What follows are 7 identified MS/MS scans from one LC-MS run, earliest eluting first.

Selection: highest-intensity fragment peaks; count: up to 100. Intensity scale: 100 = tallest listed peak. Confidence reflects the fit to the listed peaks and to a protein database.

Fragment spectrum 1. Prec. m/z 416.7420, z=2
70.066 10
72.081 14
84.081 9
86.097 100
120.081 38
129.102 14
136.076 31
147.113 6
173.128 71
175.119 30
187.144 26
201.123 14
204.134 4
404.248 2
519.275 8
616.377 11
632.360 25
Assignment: SIIDSLGK (prob. 98%)
Species: Pseudomonas putida
Ions assigned:
* 84.081 = immonium K-NH3
* 86.097 = immonium L/I
* 129.102 = y1-H2O
* 147.113 = y1
* 173.128 = a2
* 201.123 = b2
* 204.134 = y2
* 404.248 = y4
* 519.275 = y5
* 632.360 = y6

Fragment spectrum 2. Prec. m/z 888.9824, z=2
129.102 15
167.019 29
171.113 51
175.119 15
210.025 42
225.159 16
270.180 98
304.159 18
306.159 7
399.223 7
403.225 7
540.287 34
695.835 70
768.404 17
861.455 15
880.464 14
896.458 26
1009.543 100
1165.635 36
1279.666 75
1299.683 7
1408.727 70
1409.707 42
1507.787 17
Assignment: VAVVENGVLQEVHVER (prob. 99%)
Species: Pseudomonas putida
Ions assigned:
* 171.113 = b2
* 175.119 = y1
* 270.180 = b3
* 304.159 = y2
* 399.223 = int(AVVE)
* 403.225 = y3
* 540.287 = y4
* 768.404 = y6
* 880.464 = parent-NH3++
* 896.458 = y7
* 1009.543 = y8
* 1165.635 = y10
* 1279.666 = y11
* 1408.727 = y12
* 1507.787 = y13

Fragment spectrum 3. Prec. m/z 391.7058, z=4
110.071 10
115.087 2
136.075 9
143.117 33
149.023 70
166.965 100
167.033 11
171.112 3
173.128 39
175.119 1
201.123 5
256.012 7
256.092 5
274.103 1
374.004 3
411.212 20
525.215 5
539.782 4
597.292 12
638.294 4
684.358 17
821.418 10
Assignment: GLSLDSAVHGALHMR (prob. 90%)
Species: Pseudomonas putida
Ions assigned:
* 110.071 = immonium H
* 143.117 = a2
* 171.112 = b2
* 175.119 = y1
* 256.092 = int(DSA-H2O)
* 274.103 = int(DSA)
* 411.212 = y7++
* 539.782 = y10++
* 597.292 = y11++
* 684.358 = y6
* 821.418 = y7

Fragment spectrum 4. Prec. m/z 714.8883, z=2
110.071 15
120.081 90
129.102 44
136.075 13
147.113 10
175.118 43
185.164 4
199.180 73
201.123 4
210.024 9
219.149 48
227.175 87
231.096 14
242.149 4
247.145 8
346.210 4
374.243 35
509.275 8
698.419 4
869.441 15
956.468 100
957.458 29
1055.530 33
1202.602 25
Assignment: LLFVSSSSVYAQK (prob. 99%)
Species: Pseudomonas putida
Ions assigned:
* 120.081 = immonium F
* 129.102 = y1-H2O
* 136.075 = immonium Y
* 147.113 = y1
* 199.180 = a2
* 219.149 = int(FV-CO)
* 227.175 = b2
* 247.145 = int(FV)
* 346.210 = y3
* 374.243 = b3
* 509.275 = y4
* 869.441 = y8
* 956.468 = y9
* 1055.530 = y10
* 1202.602 = y11

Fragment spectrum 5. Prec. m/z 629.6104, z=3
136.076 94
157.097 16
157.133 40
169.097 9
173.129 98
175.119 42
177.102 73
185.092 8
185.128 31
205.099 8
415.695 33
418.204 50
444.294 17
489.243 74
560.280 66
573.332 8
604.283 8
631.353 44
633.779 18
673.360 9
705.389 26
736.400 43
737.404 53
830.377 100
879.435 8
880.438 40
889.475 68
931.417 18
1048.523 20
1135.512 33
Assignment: GFPSTMMGFTPEHYER (prob. 90%)
Species: Pseudomonas putida
Ions assigned:
* 136.076 = immonium Y
* 175.119 = y1
* 177.102 = a2
* 205.099 = b2
* 415.695 = y6++
* 604.283 = y4
* 633.779 = y10++
* 830.377 = y6
* 931.417 = y7
* 1135.512 = y9
Probably mixed in: VAVFTQGPAAEAALAAGADR (3+), giving y4 418.204, y5 489.243, y6 560.280, y7 673.360

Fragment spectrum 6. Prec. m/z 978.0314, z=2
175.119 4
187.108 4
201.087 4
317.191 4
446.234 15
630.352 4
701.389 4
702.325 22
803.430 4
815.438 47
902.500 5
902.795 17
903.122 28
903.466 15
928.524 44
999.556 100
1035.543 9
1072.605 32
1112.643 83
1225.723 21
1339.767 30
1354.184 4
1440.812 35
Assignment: SVAEQTNLLALNAAIEAAR (prob. 95%)
Ions assigned:
* 175.119 = y1
* 187.108 = b2
* 201.087 = int(AE)
* 317.191 = y3
* 446.234 = y4
* 630.352 = y6
* 701.389 = y7
* 815.438 = y8
* 928.524 = y9
* 999.556 = y10
* 1112.643 = y11
* 1225.723 = y12
* 1339.767 = y13
* 1440.812 = y14

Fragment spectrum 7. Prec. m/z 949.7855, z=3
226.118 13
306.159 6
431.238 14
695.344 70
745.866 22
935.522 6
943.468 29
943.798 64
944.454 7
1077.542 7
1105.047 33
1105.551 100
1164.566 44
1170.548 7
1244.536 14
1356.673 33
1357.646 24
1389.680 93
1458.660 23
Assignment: WFNDEKGYGFITPQSGDDLFVHFK (prob. 90%)
Species: Pseudomonas putida
Ions assigned:
* 226.118 = int(PQ)
* 306.159 = a2
* 431.238 = y3
* 695.344 = y12++
* 745.866 = y13++
* 1077.542 = y9
* 1164.566 = y10
* 1244.536 = b10
* 1389.680 = y12
* 1458.660 = b12

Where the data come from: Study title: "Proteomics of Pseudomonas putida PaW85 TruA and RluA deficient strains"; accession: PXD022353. Sample species: Pseudomonas putida KT2440. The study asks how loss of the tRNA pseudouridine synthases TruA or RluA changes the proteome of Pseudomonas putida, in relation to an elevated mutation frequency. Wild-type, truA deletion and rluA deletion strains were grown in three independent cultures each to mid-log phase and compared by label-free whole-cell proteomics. Conditions of this sample: strain: PaW85 (KT2440 isogenic); material: whole cells; genotype: truA deletion; medium: M9 glucose + casamino acids; time: mid-log phase. The protease here was trypsin. Data acquired on LTQ Orbitrap XL.